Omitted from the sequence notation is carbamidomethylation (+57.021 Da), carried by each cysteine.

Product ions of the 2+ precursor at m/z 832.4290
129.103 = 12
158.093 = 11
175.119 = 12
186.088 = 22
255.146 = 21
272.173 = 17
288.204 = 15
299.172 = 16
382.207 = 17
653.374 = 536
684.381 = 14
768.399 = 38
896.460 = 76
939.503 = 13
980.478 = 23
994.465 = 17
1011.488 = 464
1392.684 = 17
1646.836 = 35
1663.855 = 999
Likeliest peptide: NAIASARPDDPGVQPR
Confidence: 90%
Mods: none | Elemental formula: C69H114N24O24 | Error: -0.2 ppm | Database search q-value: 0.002 | Source protein: Maltose ABC transporter periplasmic protein (SRIMR7_38225, A0ABY3ZE16) | Residues: 399-414 | Species: Streptomyces rimosus | Precursor neutral mass: 1662.843 Da | Residues the ladder does not order: N1-A2, A4-R7, P8-D9, P11-Q14
Fragment matches: 175.119: y1, 272.173: y2, 653.374: y6, 768.399: y7, 980.478: y9, 186.088: b2, 299.172: b3, 684.381: b7, 896.460: b9, 1011.488: b10, 1392.684: b14, 255.146: y2-NH3, 994.465: b10-NH3, 158.093: a2, 1663.855: p, 382.207: internal-PGVQ

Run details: The analysed material came from Streptomyces rimosus subsp. rimosus. Recorded for this sample: material: cells. Protease for the digest: trypsin. MS used: Q Exactive HF. Where isotope peaks gave a fragment's charge, it was converted to its singly charged m/z.